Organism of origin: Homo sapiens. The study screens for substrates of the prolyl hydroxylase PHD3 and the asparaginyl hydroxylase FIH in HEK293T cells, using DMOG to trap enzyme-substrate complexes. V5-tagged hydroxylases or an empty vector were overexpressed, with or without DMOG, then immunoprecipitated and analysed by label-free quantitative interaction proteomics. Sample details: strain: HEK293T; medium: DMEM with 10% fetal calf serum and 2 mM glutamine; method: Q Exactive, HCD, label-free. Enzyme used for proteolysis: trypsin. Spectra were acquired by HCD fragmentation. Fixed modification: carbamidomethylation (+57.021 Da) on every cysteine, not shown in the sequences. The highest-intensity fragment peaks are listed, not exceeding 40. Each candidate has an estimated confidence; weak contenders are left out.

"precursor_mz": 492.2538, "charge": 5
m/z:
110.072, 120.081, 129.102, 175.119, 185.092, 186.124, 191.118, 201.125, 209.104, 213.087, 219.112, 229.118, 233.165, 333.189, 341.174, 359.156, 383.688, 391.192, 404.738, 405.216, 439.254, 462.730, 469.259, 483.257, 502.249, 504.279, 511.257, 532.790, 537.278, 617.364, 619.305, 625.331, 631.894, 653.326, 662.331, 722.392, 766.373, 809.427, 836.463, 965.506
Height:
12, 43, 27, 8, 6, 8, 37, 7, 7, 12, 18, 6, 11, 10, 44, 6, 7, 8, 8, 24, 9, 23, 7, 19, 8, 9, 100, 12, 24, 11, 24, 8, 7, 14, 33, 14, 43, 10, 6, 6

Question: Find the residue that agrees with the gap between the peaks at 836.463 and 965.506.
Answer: Gap of 129.043 observed, consistent with residue mass 129.043 for glutamate (E).

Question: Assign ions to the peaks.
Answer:
- imm(H), 110.072
- imm(F), 120.081
- y1+, 175.119
- int. PD-CO, 185.092
- int. GK, 186.124
- int. FA-CO, 191.118
- int. VE-CO, 201.125
- b2+, 209.104
- int. PD, 213.087
- int. FA, 219.112
- int. VE, 229.118
- y3+, 333.189
- y10+++, 341.174
- int. VGSD, 359.156
- y8++, 405.216
- y9++, 462.730
- b9++, 483.257
- y10-H2O++, 502.249
- y10++, 511.257
- b10++, 532.790
- y5+, 537.278
- b13-H2O++, 653.326
- b13++, 662.331
- y7+, 722.392
- y8+, 809.427
- b8+, 836.463
- b9+, 965.506

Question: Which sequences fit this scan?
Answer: HAGKETIVEVGSDLPDSGKGFASR (almost certain, 99%)

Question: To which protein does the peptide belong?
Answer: Histone-lysine N-methyltransferase SETD2 (SETD2, Q9BYW2), residues 923 to 946.

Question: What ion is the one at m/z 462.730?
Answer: The signal at m/z 462.730 corresponds to y9++, namely the last 9 residues (DSGKGFASR), charge 2+.